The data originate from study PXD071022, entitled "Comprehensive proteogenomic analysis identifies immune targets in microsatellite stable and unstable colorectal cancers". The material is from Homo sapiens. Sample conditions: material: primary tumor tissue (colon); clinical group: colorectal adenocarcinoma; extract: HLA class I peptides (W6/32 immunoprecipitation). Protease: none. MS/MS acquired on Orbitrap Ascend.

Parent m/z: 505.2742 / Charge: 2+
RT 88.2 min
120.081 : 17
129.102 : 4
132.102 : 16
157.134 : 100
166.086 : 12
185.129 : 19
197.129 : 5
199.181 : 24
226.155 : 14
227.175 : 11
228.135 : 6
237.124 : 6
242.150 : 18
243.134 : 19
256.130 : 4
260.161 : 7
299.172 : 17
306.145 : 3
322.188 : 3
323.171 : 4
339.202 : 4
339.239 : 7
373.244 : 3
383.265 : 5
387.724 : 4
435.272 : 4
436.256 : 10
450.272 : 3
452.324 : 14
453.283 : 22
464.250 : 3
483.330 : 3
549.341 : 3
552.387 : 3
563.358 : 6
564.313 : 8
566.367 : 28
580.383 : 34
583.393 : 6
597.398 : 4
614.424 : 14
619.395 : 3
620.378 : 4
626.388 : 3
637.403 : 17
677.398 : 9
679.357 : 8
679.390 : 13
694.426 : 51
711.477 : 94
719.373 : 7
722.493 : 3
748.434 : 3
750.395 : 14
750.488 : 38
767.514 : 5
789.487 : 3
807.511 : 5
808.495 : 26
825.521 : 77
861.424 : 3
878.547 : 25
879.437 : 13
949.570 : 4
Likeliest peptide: LIIANTM(+15.99)AF
Reliability: moderate
Alternative assignments: HLALEWQI (very low)
Neutral mass: 1008.534 Da
Labelled peaks (top candidate): 166.086: y1 | 237.124: y2 | 227.175: b2 | 626.388: b6 | 719.373: y7-CH4SO | 879.437: y8-NH3 | 199.181: a2 | 120.081: imm F
Apparently also in the isolation window: AINPKLLQL, 2+, precursor 505.32. Ions: 132.102: y1 | 185.129: b2 | 260.161: y2 | 299.172: b3 | 373.244: y3 | 614.424: y5 | 637.403: b6 | 711.477: y6 | 750.488: b7 | 825.521: y7 | 878.547: b8